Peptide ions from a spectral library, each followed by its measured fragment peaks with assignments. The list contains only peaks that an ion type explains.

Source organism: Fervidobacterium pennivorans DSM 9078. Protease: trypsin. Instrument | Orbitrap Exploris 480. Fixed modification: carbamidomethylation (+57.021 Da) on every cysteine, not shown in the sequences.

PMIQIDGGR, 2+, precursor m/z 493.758
    [158.09, 0.10] [y1-17]
    [175.12, 0.34] [y1]
    [201.11, 0.93] [a2]
    [215.11, 0.06] [y2-17]
    [229.10, 0.89] [b2]
    [289.16, 0.63] [y3]
    [342.18, 0.11] [b3]
    [404.19, 0.20] [y4]
    [470.25, 0.07] [b4]
    [517.27, 0.34] [y5]
    [627.32, 0.10] [y6-18]
    [628.31, 0.22] [y6-17]
    [645.33, 0.64] [y6]
    [758.42, 1.00] [y7]
    [889.46, 0.65] [y8]
Conf.: secure

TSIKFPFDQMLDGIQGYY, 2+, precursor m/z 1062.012
    [120.08, 0.20] [Imm-F]
    [136.08, 1.00] [Imm-Y]
    [182.08, 0.27] [y1]
    [284.16, 0.20] [b3-18]
    [286.14, 0.12] [LDG internal]
    [345.14, 0.24] [y2]
    [349.15, 0.25] [QGY internal]
    [360.16, 0.12] [PFD internal]
    [430.26, 0.12] [b4]
    [488.22, 0.14] [PFDQ internal]
    [530.22, 0.13] [y4]
    [559.32, 0.14] [b5-18]
    [577.34, 0.33] [b5]
    [619.26, 0.13] [PFDQM internal]
    [732.34, 0.18] [b13-17^2+]
    [1036.55, 0.46] [a9]
    [1064.55, 0.25] [b9]
    [1195.56, 0.14] [b10]
    [1423.70, 0.16] [b12]
    [1480.74, 0.16] [b13]
Conf.: secure